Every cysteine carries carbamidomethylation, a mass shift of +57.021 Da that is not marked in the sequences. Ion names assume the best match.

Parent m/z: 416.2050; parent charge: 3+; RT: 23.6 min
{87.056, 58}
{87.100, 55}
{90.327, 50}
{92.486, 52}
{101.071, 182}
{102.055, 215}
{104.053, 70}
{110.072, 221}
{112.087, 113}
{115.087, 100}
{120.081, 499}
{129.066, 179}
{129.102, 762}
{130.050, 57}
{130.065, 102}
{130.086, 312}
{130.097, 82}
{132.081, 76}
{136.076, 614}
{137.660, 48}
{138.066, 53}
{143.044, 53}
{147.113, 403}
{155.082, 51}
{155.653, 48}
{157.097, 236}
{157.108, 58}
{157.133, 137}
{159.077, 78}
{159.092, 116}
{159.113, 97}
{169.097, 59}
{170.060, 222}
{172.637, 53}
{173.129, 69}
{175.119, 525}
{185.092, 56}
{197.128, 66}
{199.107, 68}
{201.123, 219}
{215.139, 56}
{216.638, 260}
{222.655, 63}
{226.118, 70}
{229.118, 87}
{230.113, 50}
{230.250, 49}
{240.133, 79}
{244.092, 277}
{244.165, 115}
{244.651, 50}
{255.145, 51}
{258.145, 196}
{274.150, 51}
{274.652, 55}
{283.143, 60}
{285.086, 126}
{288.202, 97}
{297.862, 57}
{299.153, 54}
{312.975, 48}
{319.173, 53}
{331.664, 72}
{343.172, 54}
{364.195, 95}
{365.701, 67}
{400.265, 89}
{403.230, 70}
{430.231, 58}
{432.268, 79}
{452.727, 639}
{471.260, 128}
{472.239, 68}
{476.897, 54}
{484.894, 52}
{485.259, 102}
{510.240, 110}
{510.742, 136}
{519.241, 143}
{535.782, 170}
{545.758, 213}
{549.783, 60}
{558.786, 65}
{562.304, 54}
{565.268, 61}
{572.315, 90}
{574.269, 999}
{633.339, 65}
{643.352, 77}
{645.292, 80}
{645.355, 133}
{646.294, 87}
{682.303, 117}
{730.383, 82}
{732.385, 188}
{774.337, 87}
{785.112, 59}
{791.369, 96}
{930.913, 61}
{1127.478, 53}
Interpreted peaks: y1 at 175.119, y3 at 432.268, y3²⁺ at 216.638, y4²⁺ at 274.150, y5²⁺ at 331.664, y6 at 791.369, y7²⁺ at 452.727, y8²⁺ at 510.240, y9²⁺ at 545.758, y10²⁺ at 574.269, b2 at 157.097, y1-H2O at 157.108, y5-NH3 at 645.292, y6-NH3 at 774.337, y10-H2O²⁺ at 565.268, b7-H2O at 682.303, a2 at 129.102, internal GAD at 244.092, imm. E at 102.055, imm. R-NH3 at 112.087, y8²⁺+i at 510.742
Peptide: VGADLEDDTRR (99%)
Modified residues: none; Chemical formula: C49H83N17O21; Error: -1.4 ppm; Matched intensity: 39%; Cleavages seen: 9 of 10; From protein: Enolase superfamily member 1 (ENOSF1, A0A671VHL8); Residues: 220-230; Organism: Sparus aurata
Probably co-isolated: WDPDSAGDKPR (3+, m/z 415.19): y3 at 400.265, y5 at 572.315, y6 at 643.352, y7 at 730.383

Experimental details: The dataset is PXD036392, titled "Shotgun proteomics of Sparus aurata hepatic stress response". Organism of origin: Sparus aurata. Experimental condition: material: liver; trial: overcrowding; time: 54 days. Proteins were digested with trypsin. Instrument for these spectra: Q Exactive.